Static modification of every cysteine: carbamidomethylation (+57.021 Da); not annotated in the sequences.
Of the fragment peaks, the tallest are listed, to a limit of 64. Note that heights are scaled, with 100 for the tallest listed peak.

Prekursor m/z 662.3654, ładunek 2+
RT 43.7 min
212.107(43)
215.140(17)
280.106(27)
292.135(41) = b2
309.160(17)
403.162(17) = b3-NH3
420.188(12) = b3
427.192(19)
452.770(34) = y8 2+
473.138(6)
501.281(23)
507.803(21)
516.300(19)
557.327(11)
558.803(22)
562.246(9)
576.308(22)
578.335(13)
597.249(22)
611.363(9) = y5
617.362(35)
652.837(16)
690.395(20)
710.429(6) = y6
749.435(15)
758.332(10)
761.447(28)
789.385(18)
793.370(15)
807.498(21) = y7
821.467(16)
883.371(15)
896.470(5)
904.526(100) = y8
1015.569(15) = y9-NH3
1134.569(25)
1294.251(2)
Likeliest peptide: QYQPPVIH[+15.9949]LGR - more likely than not
Neutral mass: 1322.716 Da

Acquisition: Organism: Chlamydomonas reinhardtii. Digestion of the proteins employed trypsin. Spectrometer: Q Exactive.